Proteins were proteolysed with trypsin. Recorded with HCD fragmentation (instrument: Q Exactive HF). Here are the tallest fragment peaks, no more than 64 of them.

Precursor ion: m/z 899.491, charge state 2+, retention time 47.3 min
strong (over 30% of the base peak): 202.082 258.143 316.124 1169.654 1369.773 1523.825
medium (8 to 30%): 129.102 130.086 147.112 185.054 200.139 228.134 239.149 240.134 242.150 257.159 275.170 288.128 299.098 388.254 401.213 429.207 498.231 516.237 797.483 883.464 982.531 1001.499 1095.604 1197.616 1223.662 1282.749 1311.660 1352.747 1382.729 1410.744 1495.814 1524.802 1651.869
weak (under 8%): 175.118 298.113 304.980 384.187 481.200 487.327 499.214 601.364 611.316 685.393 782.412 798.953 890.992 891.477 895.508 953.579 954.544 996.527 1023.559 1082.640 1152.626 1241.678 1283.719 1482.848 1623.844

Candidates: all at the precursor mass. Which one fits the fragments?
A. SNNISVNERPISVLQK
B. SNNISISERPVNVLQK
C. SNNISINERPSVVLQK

B
For the b and y ions, the match counts are 17 for A, 24 for B and 18 for C.

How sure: very strong
Assignments: {"b2": 202.082, "b3": 316.124, "y12": 1369.773, "y2-NH3": 258.143, "y10": 1169.654, "b14": 1523.825, "y2-H2O": 257.159, "y3": 388.254, "y2": 275.170, "y1": 147.112, "a13": 1382.729, "y1-H2O": 129.102, "b13": 1410.744, "a14": 1495.814, "b4": 429.207, "a4": 401.213, "y1-NH3": 130.086, "y11": 1282.749, "NI-CO internal": 200.139, "b12": 1311.660, "y12-NH3": 1352.747, "b3-NH3": 299.098, "b9": 1001.499, "b5-H2O": 498.231, "b15": 1651.869, "a3": 288.128, "LQ internal": 242.150, "y7": 797.483, "NI internal": 228.134, "b5": 516.237, "b11": 1197.616, "b2-NH3": 185.054, "y5": 601.364, "y14²⁺": 798.953, "y13": 1482.848, "y4": 487.327, "y12²⁺": 685.393, "y8": 953.579, "y9": 1082.640, "b6-H2O": 611.316, "b5-NH3": 499.214, "y10-NH3": 1152.626, "b3-H2O": 298.113}